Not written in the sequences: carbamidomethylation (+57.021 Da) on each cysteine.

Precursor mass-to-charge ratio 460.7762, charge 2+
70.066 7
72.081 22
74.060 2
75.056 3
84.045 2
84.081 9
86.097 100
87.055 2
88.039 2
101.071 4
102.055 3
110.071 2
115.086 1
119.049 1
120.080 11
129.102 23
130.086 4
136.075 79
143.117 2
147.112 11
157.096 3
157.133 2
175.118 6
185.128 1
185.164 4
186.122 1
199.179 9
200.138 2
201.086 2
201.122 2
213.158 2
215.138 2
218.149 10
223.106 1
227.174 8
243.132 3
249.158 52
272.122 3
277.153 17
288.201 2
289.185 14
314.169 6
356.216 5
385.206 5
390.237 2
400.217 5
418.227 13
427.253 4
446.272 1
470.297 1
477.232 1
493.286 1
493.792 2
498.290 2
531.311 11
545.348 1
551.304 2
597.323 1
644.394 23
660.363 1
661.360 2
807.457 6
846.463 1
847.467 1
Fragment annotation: {"147.11": "y1", "218.15": "y2", "289.19": "y3", "418.23": "y4", "531.31": "y5", "644.39": "y6", "807.46": "y7", "277.15": "b2", "390.24": "b3", "129.10": "y1-H2O", "130.09": "y1-NH3", "200.14": "y2-H2O", "201.12": "y2-NH3", "400.22": "y4-H2O", "249.16": "a2", "199.18": "int. LI-CO", "201.09": "int. EA", "215.14": "int. IE-CO", "227.17": "int. LI", "243.13": "int. IE", "272.12": "int. EAA", "314.17": "int. IEA", "356.22": "int. LIE", "385.21": "int. IEAA", "427.25": "int. LIEA", "84.05": "Imm-E-H2O", "84.08": "Imm-K-NH3", "86.10": "Imm-L/I", "102.06": "Imm-E", "136.08": "Imm-Y"}
Leading candidate: LYLIEAAK, probability 0.99
Monoisotopic mass: 919.5379 Da
Matched intensity: 82%
Protein match: NmrA-like domain-containing protein (ycf39, A0A6B9XSA1)
Species: Phaeodactylum tricornutum
Observed mass: 919.538 Da

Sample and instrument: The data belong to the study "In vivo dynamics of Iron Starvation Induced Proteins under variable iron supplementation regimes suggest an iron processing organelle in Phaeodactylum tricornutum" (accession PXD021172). The sample was prepared from Phaeodactylum tricornutum. The sample: material: cells. Proteolytic enzyme: trypsin. Run on Q Exactive Plus.